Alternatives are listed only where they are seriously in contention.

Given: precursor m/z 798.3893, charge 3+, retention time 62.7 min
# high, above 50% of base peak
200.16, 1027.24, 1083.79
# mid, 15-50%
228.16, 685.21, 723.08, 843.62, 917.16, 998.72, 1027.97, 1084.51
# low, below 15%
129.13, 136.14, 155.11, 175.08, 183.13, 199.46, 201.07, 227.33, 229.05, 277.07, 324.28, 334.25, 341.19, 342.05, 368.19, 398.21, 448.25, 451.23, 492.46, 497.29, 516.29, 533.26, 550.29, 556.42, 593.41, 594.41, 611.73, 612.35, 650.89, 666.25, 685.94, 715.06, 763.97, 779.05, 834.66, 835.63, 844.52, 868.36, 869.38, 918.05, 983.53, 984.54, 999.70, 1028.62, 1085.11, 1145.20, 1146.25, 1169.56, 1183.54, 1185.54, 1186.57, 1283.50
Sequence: NIIGYFEQKDSDNYRVFER
Estimated confidence: secure
Chemical formula: C107H157N29O34; Calculated monoisotopic mass: 2392.1448 Da; Bond coverage: 12 of 18; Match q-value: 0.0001; Protein: Endoplasmic reticulum resident protein 44 (ERP44, Q9BS26); Position in protein: 162-180; Taxon: Homo sapiens; Neutral mass: 2392.146 Da; Order not fixed by the main ion series: N1-I2, S11-D12, N13-R15, V16-E18
Ion assignments: 136.14 -> Y immonium | 175.08 -> y1 | 200.16 -> a2 | 228.16 -> b2 | 341.19 -> b3 | 398.21 -> b4 | 492.46 -> y7++ | 550.29 -> y4 | 593.41 -> y9++ | 611.73 -> y14+++ | 650.89 -> y10++ | 666.25 -> y15+++ | 685.21 -> y16+++ | 715.06 -> y11++ | 723.08 -> y17+++ | 779.05 -> y12++ | 843.62 -> y13++ | 917.16 -> y14++ | 983.53 -> y7 | 984.54 -> y7 M+1 | 998.72 -> y15++ | 1027.24 -> y16++ | 1083.79 -> y17++ | 1185.54 -> y9 | 1186.57 -> y9 M+1

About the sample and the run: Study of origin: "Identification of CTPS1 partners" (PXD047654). Species sampled: Homo sapiens. Recorded for this sample: strain: HEK293T; material: cells; extract: GFP-Trap immunoprecipitate, on-bead tryptic digest. Digestion protease: trypsin. Acquisition details: instrument Orbitrap Fusion, fragmentation HCD. Fragments were measured at unit resolution, so match them within 0.5 m/z.